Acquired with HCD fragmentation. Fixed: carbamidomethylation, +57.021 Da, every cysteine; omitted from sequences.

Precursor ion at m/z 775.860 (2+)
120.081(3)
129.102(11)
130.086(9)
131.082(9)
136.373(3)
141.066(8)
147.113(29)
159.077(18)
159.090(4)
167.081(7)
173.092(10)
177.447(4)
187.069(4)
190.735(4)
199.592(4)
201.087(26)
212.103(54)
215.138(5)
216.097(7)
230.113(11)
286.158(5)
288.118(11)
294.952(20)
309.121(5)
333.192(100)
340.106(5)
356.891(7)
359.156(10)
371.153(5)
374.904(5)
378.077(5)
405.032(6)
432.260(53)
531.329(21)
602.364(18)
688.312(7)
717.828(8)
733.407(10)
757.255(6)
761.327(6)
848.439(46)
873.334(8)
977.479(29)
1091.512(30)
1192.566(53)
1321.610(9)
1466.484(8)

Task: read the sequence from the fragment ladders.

The precursor at m/z 775.860, charge 2+, has a neutral mass of 1549.705 Da.

From a start of water plus a proton (19.018), the y ions read from the C-terminal end:
y1 147.113: +128.095 = K
y2 333.192: +186.079 = W
y3 432.260: +99.068 = V
y4 531.329: +99.069 = V
y5 602.364: +71.035 = A
y6 733.407: +131.043 = M
y7 848.439: +115.032 = D
y8 977.479: +129.040 = E
y9 1091.512: +114.033 = N
y10 1192.566: +101.054 = T
y11 1321.610: +129.044 = E
Whole peptide (MH+) minus the last y ion: 229.10 = tentatively Q + T, order unknown

We read the b series from the N-terminus, starting from a proton (1.007):
b2 159.077: +158.070 = tentatively A + S, or G + T, order unknown
b3 230.113: +71.036 = A
b4 359.156: +129.043 = E

The steps fix [gap 158.070]AETNEDMAVVWK, where a mass stands for residues that they leave open.

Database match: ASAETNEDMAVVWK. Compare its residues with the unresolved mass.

158.070: AS, 158.069 by calculation
The peptide's calculated mass is 1549.708 Da.

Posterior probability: 0.99
Fragment matches:
| m/z | ion |
|---|---|
| 147.113 | y1 |
| 333.192 | y2 |
| 432.260 | y3 |
| 531.329 | y4 |
| 602.364 | y5 |
| 733.407 | y6 |
| 848.439 | y7 |
| 977.479 | y8 |
| 1091.512 | y9 |
| 1192.566 | y10 |
| 1321.610 | y11 |
| 159.077 | b2 |
| 230.113 | b3 |
| 359.156 | b4 |
| 129.102 | y1-H2O |
| 130.086 | y1-NH3 |
| 688.312 | y12-NH3²⁺ |
| 141.066 | b2-H2O |
| 212.103 | b3-H2O |
| 131.082 | a2 |
| 173.092 | int(AE-CO) |
| 201.087 | int(AE) |
| 216.097 | int(TN) |
| 288.118 | int(SAE) |
| 159.090 | immonium W |